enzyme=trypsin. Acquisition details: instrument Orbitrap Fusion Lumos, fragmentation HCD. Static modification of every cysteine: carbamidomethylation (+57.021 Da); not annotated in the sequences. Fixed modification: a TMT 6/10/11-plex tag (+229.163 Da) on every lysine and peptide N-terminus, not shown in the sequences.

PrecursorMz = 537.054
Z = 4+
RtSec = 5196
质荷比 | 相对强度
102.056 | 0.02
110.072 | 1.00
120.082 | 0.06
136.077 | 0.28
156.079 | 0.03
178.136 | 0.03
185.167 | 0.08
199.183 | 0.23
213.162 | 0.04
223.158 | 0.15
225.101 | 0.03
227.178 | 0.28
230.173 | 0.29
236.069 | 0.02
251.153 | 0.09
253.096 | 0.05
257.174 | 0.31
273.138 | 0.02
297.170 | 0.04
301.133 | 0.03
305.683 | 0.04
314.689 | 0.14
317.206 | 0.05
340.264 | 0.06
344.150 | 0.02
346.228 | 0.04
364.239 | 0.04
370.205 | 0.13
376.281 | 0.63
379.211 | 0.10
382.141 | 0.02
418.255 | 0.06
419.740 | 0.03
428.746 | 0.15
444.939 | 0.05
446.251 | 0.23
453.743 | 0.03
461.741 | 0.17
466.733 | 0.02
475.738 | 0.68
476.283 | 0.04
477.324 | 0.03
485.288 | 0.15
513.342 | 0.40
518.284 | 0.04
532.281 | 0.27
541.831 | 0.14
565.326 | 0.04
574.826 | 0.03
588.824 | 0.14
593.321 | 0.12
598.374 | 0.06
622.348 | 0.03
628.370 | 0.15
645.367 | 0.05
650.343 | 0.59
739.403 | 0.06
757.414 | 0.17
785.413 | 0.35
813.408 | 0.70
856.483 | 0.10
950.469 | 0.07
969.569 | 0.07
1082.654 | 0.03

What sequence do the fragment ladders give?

For precursor m/z 537.054 and charge 4+: neutral mass 2144.187 Da.

Here is the y series, read from the C-terminus and starting from water plus a proton (19.018):
y1 376.281: +357.263 = K(+229.16)
y2 513.342: +137.061 = H
y3 628.370: +115.028 = D
y4 757.414: +129.044 = E
y5 856.483: +99.069 = V
y6 969.569: +113.086 = L/I
y7 1082.654: +113.085 = L/I
Spacing between the final y ion and MH+: 1062.54 = residues left unassigned

b series, read from the N-terminus, beginning at a proton (1.007):
b1 317.206: +316.199 = S with the terminal +229.16
b2 446.251: +129.045 = E
b3 593.321: +147.070 = F
b4 650.343: +57.022 = G
b5 813.408: +163.065 = Y
b6 950.469: +137.061 = H

Between the cleavages of b 950.469 and y 1082.654, by the precursor mass: 113.08 = L/I

The spectrum matches SEFGYHIILVEDHK, whose calculated mass is 2144.167 Da. The mass differences alone cannot distinguish L from I.

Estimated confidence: 0.99
Peaks accounted for:
102.056,imm. E
110.072,imm. H
120.082,imm. F
136.077,imm. Y
185.167,int. LV-CO
199.183,int. II-CO
213.162,int. LV
223.158,int. HI-CO
225.101,int. DH-CO
227.178,int. II
230.173,tag ion
251.153,int. HI
253.096,int. DH
257.174,y2(2+)
273.138,int. YH-CO
301.133,int. YH
305.683,y3-H2O(2+)
314.689,y3(2+)
317.206,b1
340.264,int. IIL
344.150,int. VED
364.239,int. HII
370.205,y4-H2O(2+)
376.281,y1
379.211,y4(2+)
382.141,int. EDH
418.255,a2
419.740,y5-H2O(2+)
428.746,y5(2+)
444.939,y9(3+)
446.251,b2
466.733,b6-H2O(2+)
475.738,b6(2+)
476.283,y6-H2O(2+)
477.324,int. HIIL
485.288,y6(2+)
513.342,y2
532.281,b7(2+)
541.831,y7(2+)
565.326,a3
588.824,b8(2+)
593.321,b3
598.374,y8(2+)
622.348,a4
628.370,y3
645.367,b9(2+)
650.343,b4
739.403,y4-H2O
757.414,y4
785.413,a5
813.408,b5
856.483,y5
950.469,b6
969.569,y6
1082.654,y7